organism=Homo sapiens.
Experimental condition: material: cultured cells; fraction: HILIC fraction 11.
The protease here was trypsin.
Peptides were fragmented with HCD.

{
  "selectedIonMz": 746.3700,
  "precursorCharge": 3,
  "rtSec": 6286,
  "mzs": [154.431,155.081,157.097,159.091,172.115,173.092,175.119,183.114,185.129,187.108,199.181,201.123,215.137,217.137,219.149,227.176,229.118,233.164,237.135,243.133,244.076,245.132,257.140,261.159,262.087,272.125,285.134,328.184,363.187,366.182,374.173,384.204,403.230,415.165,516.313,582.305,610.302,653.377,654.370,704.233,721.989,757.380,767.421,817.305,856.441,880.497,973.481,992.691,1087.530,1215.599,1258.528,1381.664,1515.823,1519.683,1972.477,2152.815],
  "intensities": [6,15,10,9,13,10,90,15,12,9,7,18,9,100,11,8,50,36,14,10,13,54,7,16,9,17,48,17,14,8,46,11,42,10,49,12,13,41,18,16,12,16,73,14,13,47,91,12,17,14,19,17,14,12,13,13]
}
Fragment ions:
175.119: y1
403.230: y3
516.313: y4
653.377: y5
767.421: y6
384.204: y6++
880.497: y7
1381.664: y12
245.132: b2
374.173: b3
610.302: b5
757.380: b6
856.441: b7
1258.528: b11
217.137: a2
582.305: a5
157.097: internal-VG
199.181: internal-IL-CO
201.123: internal-EV-CO
215.137: internal-LE-CO
227.176: internal-IL
229.118: internal-EV
237.135: internal-VH
243.133: internal-LE
257.140: internal-HF-CO
272.125: internal-VGD
285.134: internal-HF
328.184: internal-DVL
Possible identities: {"MLEVHFVGDDDVLNHILDR": "almost certain, 99%"}
Modifications: none
Monoisotopic mass: 2236.0947 Da
Error: -2.9 ppm
Backbone bonds with an ion: 12 of 18
Taxon: Homo sapiens
Order not shown by the fragments: M1-L2, V4-H5, G8-D11, L17-D18